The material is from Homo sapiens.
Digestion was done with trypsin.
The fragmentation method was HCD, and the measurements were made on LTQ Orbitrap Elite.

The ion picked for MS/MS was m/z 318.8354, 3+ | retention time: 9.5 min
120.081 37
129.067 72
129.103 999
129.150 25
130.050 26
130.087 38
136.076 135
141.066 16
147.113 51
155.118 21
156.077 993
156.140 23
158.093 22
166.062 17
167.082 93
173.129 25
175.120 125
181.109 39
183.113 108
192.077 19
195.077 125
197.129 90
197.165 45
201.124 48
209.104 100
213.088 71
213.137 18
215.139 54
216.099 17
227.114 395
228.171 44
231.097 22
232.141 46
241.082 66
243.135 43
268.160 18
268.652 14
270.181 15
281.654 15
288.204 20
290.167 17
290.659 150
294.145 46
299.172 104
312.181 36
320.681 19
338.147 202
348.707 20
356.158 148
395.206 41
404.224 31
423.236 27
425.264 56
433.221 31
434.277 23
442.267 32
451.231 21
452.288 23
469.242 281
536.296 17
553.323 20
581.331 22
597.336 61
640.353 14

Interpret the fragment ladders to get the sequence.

The precursor has m/z 318.8354 and charge 3+, which gives a neutral mass of 953.484 Da.

From a start of water plus a proton (19.018), the y ions read from the C-terminal end:
y1 156.077: +137.059 = H
y2 227.114: +71.037 = A
y3 356.158: +129.044 = E
y4 469.242: +113.084 = L/I
y5 597.336: +128.094 = K
Spacing between the final y ion and MH+: 357.16 = an unread stretch

Partial sequence: <gap 357.16>KLEAH. I and L are not distinguished.

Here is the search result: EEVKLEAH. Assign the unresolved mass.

EEV accounts for the 357.16 gap (calc. 357.154).
The whole peptide comes to 953.482 Da, against 953.484 measured.

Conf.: secure
What each peak is: 156.077 = y1; 227.114 = y2; 356.158 = y3; 469.242 = y4; 597.336 = y5; 299.172 = y5 2+; 348.707 = y6 2+; 209.104 = y2-H2O; 338.147 = y3-H2O; 451.231 = y4-H2O; 290.167 = y5-H2O 2+; 290.659 = y5-NH3 2+; 404.224 = y7-H2O 2+; 241.082 = b2-H2O; 581.331 = b5-H2O; 231.097 = a2; 215.139 = int. LE-CO; 228.171 = int. VK; 243.135 = int. LE; 442.267 = int. KLEA